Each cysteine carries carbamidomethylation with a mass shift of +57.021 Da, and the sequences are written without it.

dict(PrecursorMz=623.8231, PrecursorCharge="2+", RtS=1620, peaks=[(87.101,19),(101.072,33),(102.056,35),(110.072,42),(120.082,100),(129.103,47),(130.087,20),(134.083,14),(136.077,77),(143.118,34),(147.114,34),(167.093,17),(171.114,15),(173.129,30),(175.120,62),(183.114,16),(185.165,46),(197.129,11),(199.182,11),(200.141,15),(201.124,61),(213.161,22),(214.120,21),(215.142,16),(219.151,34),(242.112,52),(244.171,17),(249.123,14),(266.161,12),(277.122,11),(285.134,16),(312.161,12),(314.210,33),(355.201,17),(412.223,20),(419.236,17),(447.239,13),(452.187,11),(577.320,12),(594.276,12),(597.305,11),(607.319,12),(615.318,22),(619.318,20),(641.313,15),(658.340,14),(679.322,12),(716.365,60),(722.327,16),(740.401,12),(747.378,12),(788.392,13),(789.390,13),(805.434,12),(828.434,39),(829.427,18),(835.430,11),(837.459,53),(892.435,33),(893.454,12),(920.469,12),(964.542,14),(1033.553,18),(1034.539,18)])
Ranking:
1) (+27.99)-NVIGLQM(+15.99)GTNR: fairly high
PTMs: formylation on the N-terminus and oxidation on M7
Elemental formula: C50H87N17O18S
Matched intensity: 21%
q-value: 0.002
Protein match: Transgelin-2 (TAGLN2, P37802)
Measured neutral mass: 1245.632 Da
Annotation: 101.07: immonium Q, 175.12: y1, 214.12: a2, 242.11: b2, 355.20: b3, 412.22: b4, 447.24: y4, 594.28: y5, 722.33: y6, 828.43: y8-64, 835.43: y7, 892.44: y8

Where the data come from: Organism: Homo sapiens. Experimental condition: material: kidney biopsy, formalin-fixed paraffin-embedded; clinical group: focal segmental glomerulosclerosis (children). Protein cleavage by trypsin. The peptide ions were fragmented by HCD; the mass spectrometer was Q Exactive HF.